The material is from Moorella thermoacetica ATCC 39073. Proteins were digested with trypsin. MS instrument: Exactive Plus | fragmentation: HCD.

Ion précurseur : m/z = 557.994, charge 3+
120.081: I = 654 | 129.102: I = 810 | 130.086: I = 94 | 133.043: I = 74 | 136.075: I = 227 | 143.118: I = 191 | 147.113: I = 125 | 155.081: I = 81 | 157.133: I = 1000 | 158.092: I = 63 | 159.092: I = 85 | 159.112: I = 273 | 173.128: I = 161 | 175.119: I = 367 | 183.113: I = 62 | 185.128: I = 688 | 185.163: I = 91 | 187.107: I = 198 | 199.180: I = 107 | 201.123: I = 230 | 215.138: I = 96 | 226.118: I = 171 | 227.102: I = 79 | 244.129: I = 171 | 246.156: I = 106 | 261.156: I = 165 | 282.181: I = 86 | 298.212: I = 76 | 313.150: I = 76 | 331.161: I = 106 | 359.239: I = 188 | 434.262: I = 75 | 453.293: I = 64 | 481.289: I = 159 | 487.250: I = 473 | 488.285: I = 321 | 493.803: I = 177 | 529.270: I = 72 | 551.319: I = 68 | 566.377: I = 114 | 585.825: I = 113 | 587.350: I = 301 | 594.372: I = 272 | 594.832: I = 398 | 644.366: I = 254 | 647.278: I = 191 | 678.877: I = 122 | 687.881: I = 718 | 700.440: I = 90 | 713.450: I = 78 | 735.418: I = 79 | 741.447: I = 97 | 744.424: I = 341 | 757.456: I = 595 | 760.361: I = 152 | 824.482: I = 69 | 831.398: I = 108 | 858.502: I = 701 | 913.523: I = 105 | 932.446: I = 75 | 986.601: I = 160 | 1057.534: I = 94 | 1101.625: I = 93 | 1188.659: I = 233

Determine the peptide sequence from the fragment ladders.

A neutral mass of 1670.960 Da follows from the precursor at m/z 557.994 with charge 3+.

y series | from C-terminus | start H2O + H+ (19.018):
y1 175.119: +156.101 = R
y2 246.156: +71.037 = A
y3 359.239: +113.083 = L/I
y4 488.285: +129.046 = E
y5 587.350: +99.065 = V
y6 700.440: +113.090 = L/I
y7 757.456: +57.016 = G
y8 858.502: +101.046 = T
y9 986.601: +128.099 = K
y10 1101.625: +115.024 = D
y11 1188.659: +87.034 = S
Delta mass, final y ion to intact peptide (MH+): 483.31 = residues left unassigned

From the N-terminus, the b series, with one proton (1.007) as its origin:
b2 185.128: +184.121 = a gap that fits A + L/I (order open)
b3 298.212: +113.084 = L/I

Joining the ladders at b 298.212 and y 1188.659: 186.10 = a gap that fits S + V (order open)

From these steps alone: <184.121>L<186.10>SDKTGLVELAR. Each L may be isoleucine.

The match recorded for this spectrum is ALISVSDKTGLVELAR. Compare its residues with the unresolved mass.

Gap 184.121 -> AL (184.121)
Gap 186.10 -> SV (186.100)
Total: 1670.957 Da calculated, 1670.960 Da from the precursor.

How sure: 99%
Marked peaks:
157.13	a2+
687.88	y13++
858.50	y8+
185.13	b2+
757.46	y7+
594.83	y11++
175.12	y1+
744.42	y14++
488.29	y4+
587.35	y5+
159.11	SV-CO internal
644.37	y12++
1188.66	y11+
201.12	IS internal
187.11	SV internal
359.24	y3+
493.80	y9++
244.13	DK internal
173.13	IS-CO internal
986.60	y9+
678.88	y13-H2O++
585.83	y11-H2O++
246.16	y2+
331.16	SDK internal
1101.63	y10+
700.44	y6+
735.42	y14-H2O++
313.15	SDK-H2O internal
298.21	b3+
551.32	y10++
158.09	y1-NH3+
183.11	IS-H2O internal